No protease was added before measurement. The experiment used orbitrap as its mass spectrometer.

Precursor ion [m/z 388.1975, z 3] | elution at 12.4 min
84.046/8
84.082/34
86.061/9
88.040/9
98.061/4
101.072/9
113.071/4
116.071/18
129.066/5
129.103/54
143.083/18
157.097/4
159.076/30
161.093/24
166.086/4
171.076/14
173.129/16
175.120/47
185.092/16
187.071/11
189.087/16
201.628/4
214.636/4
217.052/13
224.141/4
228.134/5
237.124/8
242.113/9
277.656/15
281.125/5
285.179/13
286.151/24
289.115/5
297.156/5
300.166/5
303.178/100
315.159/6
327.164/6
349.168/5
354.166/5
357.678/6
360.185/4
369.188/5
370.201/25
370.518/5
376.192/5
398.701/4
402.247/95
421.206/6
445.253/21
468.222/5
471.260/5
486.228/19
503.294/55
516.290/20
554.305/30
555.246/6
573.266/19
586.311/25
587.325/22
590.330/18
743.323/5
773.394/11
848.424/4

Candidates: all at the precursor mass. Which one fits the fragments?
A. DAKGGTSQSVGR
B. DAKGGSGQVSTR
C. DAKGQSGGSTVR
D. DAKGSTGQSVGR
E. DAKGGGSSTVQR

Answer: E (DAKGGGSSTVQR). Match counts for b and y ions: 3 for A, 5 for B, 3 for C, 3 for D and 10 for E.

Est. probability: 0.99
Peak assignments:
| m/z | ion |
|---|---|
| 84.046 | immonium Q-NH3 |
| 84.082 | immonium K-NH3 |
| 88.040 | a(1) |
| 101.072 | immonium Q |
| 159.076 | a(2) |
| 161.093 | ST-CO internal |
| 171.076 | ST-H2O internal |
| 175.120 | y(1) |
| 187.071 | b(2) |
| 189.087 | ST internal |
| 201.628 | y(3)(2+) |
| 228.134 | VQ internal |
| 286.151 | y(2)-NH3 |
| 289.115 | GGSS internal |
| 297.156 | b(3)-H2O |
| 300.166 | KGGG internal |
| 303.178 | y(2) |
| 402.247 | y(3) |
| 468.222 | b(6)-H2O |
| 486.228 | b(6) |
| 503.294 | y(4) |
| 555.246 | b(7)-H2O |
| 573.266 | b(7) |
| 590.330 | y(5) |
| 743.323 | b(9)-H2O |
| 773.394 | y(8)-H2O |
| 848.424 | y(9) |